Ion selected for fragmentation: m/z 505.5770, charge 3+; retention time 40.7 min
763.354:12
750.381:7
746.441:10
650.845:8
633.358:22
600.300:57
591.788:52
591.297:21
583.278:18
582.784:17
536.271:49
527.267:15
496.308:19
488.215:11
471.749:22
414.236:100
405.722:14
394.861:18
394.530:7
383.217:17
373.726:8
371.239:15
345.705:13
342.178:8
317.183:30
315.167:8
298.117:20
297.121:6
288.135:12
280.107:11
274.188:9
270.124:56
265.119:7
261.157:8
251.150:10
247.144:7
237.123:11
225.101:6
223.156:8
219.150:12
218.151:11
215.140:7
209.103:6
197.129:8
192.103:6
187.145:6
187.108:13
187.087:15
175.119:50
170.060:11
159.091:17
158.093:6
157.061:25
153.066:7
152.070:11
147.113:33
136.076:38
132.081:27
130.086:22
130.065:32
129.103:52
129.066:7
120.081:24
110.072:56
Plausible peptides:
  EWQEDHYRPVR: 99%
Elemental formula: C67H95N21O20
Precursor mass error: +1.9 ppm
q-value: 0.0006
Neutral mass: 1513.709 Da
Residues the ladder does not order: E1-W2, Y7-R8
Interpreted peaks: {"414.236": "y6++", "600.300": "y9++", "110.072": "Imm-H", "591.788": "y9-NH3++", "175.119": "y1", "536.271": "y8++", "136.076": "Imm-Y", "471.749": "y7++", "591.297": "y9-H2O++", "298.117": "b2-H2O", "159.091": "Imm-W", "371.239": "y3", "527.267": "y8-H2O++", "405.722": "y6-NH3++", "345.705": "y5++", "288.135": "a2", "274.188": "y2", "197.129": "internal-PV", "158.093": "y1-NH3"}

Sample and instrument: Species listed for the study: Caenorhabditis elegans and Homo sapiens. Enzyme: trypsin. Spectra were acquired by HCD fragmentation; the instrument was Q Exactive HF.